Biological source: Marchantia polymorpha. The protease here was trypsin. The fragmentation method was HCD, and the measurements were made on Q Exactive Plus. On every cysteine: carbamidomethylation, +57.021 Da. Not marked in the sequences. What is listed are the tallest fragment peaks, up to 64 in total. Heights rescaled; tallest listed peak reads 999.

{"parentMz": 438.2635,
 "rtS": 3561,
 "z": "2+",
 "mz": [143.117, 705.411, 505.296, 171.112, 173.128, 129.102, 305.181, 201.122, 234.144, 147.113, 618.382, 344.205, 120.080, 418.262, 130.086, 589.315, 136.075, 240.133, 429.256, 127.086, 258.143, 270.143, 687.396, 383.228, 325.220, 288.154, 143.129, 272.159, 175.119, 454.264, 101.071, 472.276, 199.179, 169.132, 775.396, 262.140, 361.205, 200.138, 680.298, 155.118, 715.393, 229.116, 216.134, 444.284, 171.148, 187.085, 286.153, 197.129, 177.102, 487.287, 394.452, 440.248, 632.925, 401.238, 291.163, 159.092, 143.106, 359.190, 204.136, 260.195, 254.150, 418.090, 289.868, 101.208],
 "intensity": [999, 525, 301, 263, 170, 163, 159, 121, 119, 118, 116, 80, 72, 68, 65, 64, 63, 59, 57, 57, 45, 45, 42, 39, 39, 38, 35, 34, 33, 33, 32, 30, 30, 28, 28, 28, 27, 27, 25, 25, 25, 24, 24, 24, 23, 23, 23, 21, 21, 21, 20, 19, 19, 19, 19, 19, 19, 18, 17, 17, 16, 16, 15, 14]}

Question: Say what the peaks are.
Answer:
ion	m/z
y1+ +K	147.113
y2+ +S	234.144
y3+ +A	305.181
y4+ +L	418.262
y5+ +S	505.296
y6+ +L	618.382
y7+ +S	705.411
b2+ +GL	171.112
b3+ +S	258.143
y1-H2O+	129.102
y1-NH3+	130.086
y2-H2O+	216.134
y3-NH3+	288.154
y4-NH3+	401.238
y4-NH3++	201.122
y5-H2O+	487.287
y7-H2O+	687.396
y7-H2O++	344.205
b3-H2O+	240.133
b5-H2O+	440.248
a2+	143.117
precursor-H2O++	429.256
internal SLA-H2O	254.150
internal SLA	272.159
internal SLAS	359.190

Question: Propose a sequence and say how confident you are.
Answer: GLSLSLASK
Confidence in the match: 0.99
Runners-up: none found

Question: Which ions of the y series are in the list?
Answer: y1, y2, y3, y4, y5, y6 and y7.

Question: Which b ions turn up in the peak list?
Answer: b2 and b3.